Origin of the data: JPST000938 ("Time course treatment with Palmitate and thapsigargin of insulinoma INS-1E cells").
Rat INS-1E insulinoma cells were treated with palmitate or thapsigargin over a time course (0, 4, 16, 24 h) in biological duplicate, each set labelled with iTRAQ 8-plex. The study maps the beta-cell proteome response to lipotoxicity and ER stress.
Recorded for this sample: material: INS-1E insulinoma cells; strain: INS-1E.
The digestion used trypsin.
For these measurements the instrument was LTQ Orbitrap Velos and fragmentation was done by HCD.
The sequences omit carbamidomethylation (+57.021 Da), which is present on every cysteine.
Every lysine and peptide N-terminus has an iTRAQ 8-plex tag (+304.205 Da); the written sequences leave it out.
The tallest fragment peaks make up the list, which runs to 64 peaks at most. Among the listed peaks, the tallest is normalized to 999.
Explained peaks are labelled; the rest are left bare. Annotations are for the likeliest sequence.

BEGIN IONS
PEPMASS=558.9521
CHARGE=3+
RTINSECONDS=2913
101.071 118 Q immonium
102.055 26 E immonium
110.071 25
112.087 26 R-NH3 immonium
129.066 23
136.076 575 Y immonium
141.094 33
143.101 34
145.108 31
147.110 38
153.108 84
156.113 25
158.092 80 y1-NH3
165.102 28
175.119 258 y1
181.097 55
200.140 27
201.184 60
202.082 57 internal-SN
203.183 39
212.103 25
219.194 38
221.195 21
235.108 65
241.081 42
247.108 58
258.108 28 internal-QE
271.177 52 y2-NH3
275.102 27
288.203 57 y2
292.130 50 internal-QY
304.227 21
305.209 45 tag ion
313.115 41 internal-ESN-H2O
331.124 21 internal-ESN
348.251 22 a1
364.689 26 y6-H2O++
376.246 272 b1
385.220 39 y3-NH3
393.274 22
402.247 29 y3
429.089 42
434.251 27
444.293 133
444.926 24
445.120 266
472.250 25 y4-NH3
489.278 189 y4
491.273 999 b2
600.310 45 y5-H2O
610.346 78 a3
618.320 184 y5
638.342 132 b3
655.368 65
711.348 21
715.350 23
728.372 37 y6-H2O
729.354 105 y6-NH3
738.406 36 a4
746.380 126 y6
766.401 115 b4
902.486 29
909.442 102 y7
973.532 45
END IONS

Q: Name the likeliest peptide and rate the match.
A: ADFQYQESNLR, probability 0.99

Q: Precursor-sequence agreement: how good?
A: The calculated m/z comes out at 558.9511, for an error of +1.7 ppm.